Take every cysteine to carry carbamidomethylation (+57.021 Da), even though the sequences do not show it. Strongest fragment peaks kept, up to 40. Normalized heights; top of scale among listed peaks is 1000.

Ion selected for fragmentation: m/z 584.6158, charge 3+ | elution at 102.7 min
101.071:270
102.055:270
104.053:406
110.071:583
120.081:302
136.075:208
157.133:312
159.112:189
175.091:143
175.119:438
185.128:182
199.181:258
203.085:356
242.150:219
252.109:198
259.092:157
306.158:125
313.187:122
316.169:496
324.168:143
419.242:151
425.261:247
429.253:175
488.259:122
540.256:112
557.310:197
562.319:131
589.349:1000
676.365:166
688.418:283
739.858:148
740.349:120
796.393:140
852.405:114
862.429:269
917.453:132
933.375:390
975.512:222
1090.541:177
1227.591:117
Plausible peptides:
1. SVHSFMEDMVGILMR [secure, 99%]
Formula: C75H122N20O22S3 | Error: +2.9 ppm | Share of listed intensity explained: 46% | Cleavages seen: 7 of 14 | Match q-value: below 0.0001 | Taxon: Homo sapiens | Residues whose order the peaks leave open: S1-H3, S4-D8, G11-I12
Annotated peaks: 102.055: immonium E; 104.053: immonium M; 110.071: immonium H; 120.081: immonium F; 159.112: a2; 175.119: y1; 306.158: y2; 324.168: b3; 419.242: y3; 540.256: b5-H2O; 589.349: y5; 688.418: y6; 917.453: y8-NH3; 933.375: b8

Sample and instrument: The sample under study is from Homo sapiens. Recorded for this sample: strain: VCaP; material: prostate cancer cell line. Protein digestion was performed with trypsin. Acquisition details: instrument Q Exactive Plus, fragmentation HCD.